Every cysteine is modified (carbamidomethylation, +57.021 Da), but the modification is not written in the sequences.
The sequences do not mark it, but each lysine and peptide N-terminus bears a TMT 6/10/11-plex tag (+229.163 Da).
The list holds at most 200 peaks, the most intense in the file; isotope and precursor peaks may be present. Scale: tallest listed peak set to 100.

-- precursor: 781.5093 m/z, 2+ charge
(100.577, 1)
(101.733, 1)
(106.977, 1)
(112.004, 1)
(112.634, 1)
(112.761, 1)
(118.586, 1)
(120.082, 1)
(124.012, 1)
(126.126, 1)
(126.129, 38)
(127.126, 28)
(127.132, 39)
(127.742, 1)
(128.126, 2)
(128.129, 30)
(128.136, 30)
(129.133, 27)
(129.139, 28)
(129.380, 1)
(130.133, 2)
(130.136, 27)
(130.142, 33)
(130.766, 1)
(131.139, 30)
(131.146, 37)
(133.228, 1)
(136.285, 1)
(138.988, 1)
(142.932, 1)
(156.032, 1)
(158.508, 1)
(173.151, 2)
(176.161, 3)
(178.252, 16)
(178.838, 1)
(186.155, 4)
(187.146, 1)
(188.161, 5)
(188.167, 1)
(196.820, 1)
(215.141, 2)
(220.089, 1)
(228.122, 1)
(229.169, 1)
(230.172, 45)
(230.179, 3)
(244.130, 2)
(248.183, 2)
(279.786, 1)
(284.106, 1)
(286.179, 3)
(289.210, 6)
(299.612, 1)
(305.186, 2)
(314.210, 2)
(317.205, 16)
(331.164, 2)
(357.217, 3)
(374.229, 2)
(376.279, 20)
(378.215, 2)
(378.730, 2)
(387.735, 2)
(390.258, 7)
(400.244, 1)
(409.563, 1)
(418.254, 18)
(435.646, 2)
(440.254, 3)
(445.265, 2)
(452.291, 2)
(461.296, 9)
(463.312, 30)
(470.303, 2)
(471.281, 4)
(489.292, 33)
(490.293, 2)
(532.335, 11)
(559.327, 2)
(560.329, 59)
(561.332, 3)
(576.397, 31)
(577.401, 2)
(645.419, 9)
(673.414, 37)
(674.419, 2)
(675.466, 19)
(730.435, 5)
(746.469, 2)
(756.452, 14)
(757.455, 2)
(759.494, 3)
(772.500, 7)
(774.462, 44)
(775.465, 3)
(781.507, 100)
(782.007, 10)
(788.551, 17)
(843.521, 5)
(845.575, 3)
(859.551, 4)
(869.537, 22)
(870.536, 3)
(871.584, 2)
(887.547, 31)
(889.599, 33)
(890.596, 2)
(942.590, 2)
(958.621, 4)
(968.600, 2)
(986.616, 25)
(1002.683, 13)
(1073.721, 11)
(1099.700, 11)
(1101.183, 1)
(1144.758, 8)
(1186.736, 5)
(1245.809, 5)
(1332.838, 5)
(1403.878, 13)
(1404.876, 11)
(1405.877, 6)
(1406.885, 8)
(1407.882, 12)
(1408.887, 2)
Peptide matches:
#1 STAAITLVLSK, 99%
Calculated mass: 1560.9856 Da; Mass error: +11.8 ppm; Intensity explained: 87%; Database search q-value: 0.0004; Protein match: Elongation factor Tu (tuf, B8G1W4); Position in protein: 28-38; Taxon: Desulfitobacterium hafniense; Cleavage: one end was not made by the enzyme; Stretches of unproven order: none
Fragment annotation: reporter 126.126, reporter 126.129, reporter 127.126, reporter 127.132, reporter 128.126, reporter 128.129, reporter 128.136, reporter 129.133, reporter 129.139, reporter 130.133, reporter 130.136, reporter 130.142, reporter 131.139, reporter 131.146, IT-CO internal 187.146, IT internal 215.141, tag ion 230.172, TAA internal 244.130, AIT internal 286.179, a1 289.210, TLV internal 314.210, b1 317.205, TAAI internal 357.217, y1 376.279, a2 390.258, b2-H2O 400.244, b2 418.254, a3 461.296, y2 463.312, b3-H2O 471.281, b3 489.292, b3 M+1 490.293, a4 532.335, b4 560.329, b4 M+1 561.332, y3 576.397, y3 M+1 577.401, a5 645.419, b5 673.414, b5 M+1 674.419, y4 675.466, a6 746.469, b6-H2O 756.452, b6-H2O M+1 757.455, p-H2O^2 772.500, b6 774.462, b6 M+1 775.465, p^2 781.507, p^2 M+1 782.007, y5 788.551, a7 859.551, b7-H2O 869.537, b7-H2O M+1 870.536, y6-H2O 871.584, b7 887.547, y6 889.599, y6 M+1 890.596, a8 958.621, b8-H2O 968.600, b8 986.616, y7 1002.683, y8 1073.721, b9 1099.700, y9 1144.758, b10 1186.736, y10 1245.809

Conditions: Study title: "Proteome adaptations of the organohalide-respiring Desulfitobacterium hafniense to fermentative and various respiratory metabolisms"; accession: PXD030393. Biological source: Desulfitobacterium hafniense DCB-2. Sample details: strain: DCB-2; material: cells; extract: OFF-Gel peptide fraction; fraction: 12. The protease used was trypsin. The fragmentation method was HCD, and the measurements were made on Orbitrap Fusion Lumos.